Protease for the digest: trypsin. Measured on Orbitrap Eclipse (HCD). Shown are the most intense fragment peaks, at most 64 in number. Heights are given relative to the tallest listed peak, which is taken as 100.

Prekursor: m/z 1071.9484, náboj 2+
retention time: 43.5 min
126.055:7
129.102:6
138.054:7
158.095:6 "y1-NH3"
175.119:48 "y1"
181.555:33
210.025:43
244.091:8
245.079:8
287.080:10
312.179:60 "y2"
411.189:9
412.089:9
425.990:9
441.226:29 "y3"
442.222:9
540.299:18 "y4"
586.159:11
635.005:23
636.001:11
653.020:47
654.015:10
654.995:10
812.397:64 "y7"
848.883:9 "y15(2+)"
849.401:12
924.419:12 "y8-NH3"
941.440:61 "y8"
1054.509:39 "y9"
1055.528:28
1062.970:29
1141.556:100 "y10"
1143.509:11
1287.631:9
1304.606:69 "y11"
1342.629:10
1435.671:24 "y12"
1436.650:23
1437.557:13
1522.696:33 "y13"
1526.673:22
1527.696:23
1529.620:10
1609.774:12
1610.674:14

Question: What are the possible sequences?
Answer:
1) NC[+57.0215]GDSSSMYSLEGNTVEHR | near certain

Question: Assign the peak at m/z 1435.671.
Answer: m/z 1435.671 is labelled y12, which refers to the last 12 residues (MYSLEGNTVEHR), charge 1+.